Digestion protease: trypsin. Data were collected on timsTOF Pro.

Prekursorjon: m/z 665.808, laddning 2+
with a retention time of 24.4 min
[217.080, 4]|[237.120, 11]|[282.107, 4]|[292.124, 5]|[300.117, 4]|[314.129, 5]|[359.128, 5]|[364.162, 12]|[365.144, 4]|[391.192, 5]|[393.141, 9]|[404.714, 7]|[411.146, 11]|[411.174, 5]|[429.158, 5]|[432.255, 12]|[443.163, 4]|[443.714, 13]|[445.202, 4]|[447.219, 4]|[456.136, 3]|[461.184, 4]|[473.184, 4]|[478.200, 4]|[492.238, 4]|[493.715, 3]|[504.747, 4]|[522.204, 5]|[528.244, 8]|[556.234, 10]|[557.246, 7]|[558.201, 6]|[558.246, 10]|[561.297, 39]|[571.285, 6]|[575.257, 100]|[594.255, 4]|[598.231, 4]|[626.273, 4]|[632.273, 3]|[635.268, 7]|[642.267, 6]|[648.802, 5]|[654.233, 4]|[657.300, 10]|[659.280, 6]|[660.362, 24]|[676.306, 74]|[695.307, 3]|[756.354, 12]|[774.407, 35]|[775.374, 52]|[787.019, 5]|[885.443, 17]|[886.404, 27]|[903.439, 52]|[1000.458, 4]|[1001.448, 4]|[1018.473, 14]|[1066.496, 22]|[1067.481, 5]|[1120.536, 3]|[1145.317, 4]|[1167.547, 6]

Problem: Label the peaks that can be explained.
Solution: a2+ = 237.12 | y3+ = 364.16 | y8-NH3++ = 443.71 | y4-NH3+ = 461.18 | y4+ = 478.20 | a4+ = 528.24 | b4+ = 556.23 | y5+ = 575.26 | parent-NH3++ = 657.30 | y6-NH3+ = 659.28 | y6+ = 676.31 | b6+ = 756.35 | y7+ = 775.37 | y8-NH3+ = 886.40 | y8+ = 903.44 | y9+ = 1066.50 | y10+ = 1167.55

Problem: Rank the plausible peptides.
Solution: {"YTYQVTPNC(cam)GK": "99%"}